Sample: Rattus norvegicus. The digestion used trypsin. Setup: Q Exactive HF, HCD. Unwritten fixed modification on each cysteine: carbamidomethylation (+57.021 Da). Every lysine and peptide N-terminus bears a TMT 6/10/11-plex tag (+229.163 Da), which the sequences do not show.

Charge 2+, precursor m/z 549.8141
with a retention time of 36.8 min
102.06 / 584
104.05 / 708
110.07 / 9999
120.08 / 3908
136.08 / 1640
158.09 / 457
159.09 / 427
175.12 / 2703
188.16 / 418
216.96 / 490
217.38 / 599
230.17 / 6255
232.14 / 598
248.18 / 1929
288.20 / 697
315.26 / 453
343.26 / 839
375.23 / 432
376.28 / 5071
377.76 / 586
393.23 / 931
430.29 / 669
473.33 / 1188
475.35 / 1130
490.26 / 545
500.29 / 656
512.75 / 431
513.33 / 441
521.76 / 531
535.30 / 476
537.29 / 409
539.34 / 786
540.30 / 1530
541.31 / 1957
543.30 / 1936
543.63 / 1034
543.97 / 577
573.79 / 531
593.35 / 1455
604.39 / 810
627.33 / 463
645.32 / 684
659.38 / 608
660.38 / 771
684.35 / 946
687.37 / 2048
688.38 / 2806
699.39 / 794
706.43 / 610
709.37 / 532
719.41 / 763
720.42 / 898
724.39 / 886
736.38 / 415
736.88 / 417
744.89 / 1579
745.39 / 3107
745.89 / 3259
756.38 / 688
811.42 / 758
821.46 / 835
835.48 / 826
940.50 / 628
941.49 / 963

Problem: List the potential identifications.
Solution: {"IYSMSLR": "95%"}

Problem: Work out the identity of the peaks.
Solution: 175.12 (y1+) | 288.20 (y2+) | 375.23 (y3+) | 756.38 (y6+) | 343.26 (b1+) | 593.35 (b3+) | 724.39 (b4+) | 811.42 (b5+) | 158.09 (y1-NH3+) | 315.26 (a1+) | 541.31 (precursor-NH3++) | 104.05 (imm. M) | 136.08 (imm. Y) | 230.17 (intact tag)

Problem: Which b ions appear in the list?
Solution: b1, b3, b4 and b5.

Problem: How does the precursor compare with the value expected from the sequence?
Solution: Against the calculated m/z of 549.8126, the error is +2.8 ppm.

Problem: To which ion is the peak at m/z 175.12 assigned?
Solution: The signal at m/z 175.12 corresponds to y1+, namely the last residue (R), charge 1+.